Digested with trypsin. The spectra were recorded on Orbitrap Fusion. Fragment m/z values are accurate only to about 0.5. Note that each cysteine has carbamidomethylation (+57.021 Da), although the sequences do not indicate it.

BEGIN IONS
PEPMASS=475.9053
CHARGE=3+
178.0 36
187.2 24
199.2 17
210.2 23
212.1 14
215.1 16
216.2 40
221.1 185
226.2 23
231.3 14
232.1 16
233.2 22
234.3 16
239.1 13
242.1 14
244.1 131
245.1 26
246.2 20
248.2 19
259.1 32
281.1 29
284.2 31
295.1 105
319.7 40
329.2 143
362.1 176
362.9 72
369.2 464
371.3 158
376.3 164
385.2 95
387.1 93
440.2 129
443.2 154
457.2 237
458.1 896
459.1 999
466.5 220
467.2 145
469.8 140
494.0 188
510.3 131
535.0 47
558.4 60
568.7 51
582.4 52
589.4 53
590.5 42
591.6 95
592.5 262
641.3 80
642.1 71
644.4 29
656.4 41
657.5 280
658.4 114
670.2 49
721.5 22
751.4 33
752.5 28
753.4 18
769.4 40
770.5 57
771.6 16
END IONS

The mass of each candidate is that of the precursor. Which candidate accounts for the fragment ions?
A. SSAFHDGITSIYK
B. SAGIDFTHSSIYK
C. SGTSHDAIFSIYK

C fits best. In terms of matched b and y ions, the counts are 8 for A, 8 for B and 15 for C.

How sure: 99%
Fragment matches: b8-H2O++ 376.3 | b8++ 385.2 | b9++ 459.1 | y4 510.3 | y11++ 641.3 | b7 656.4 | y5 657.5 | y5 M+1 658.4 | b8-H2O 751.4 | b8 769.4 | y6 770.5 | y6 M+1 771.6